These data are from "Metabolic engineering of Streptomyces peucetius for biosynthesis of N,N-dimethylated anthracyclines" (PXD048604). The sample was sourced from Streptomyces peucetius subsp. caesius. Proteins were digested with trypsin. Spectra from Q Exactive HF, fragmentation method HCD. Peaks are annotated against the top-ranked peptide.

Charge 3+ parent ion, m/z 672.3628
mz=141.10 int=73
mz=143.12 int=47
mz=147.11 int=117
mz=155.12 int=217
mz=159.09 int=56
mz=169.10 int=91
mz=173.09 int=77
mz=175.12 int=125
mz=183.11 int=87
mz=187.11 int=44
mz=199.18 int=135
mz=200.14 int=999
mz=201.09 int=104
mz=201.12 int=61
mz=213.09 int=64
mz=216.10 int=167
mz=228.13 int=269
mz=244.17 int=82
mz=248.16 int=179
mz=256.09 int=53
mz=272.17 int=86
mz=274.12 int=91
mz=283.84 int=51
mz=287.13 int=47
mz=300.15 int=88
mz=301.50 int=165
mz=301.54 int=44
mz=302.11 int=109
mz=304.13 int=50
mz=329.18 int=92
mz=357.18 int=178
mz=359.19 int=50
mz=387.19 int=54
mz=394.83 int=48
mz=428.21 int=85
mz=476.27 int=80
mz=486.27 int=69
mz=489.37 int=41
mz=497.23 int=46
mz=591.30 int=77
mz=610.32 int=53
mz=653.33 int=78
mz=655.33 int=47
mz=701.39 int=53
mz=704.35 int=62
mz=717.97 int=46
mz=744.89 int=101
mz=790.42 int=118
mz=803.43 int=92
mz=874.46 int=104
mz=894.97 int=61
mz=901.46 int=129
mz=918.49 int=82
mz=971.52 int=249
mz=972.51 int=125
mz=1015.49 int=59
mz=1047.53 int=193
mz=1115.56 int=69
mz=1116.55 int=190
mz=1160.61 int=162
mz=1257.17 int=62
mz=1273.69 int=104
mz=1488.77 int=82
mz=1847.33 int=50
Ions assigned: 147.11 (y1); 248.16 (y2); 476.27 (y4); 591.30 (y5); 790.42 (y7); 918.49 (y8); 1047.53 (y9); 1160.61 (y10); 1273.69 (y11); 701.39 (y13^2); 1488.77 (y14); 744.89 (y14^2); 228.13 (b2); 357.18 (b3); 428.21 (b4); 359.19 (y3-18); 901.46 (y8-17); 653.33 (b7-18); 200.14 (a2); 329.18 (a3); 169.10 (internal-VS-18); 173.09 (internal-EA-28); 187.11 (internal-VS); 201.09 (internal-EA); 216.10 (internal-SGA); 300.15 (internal-VEA); 387.19 (internal-EAVS)
Candidates, best first:
1) [Carbamidomethyl]-AVEAVSGALLEQAKDVETK | moderate, 75%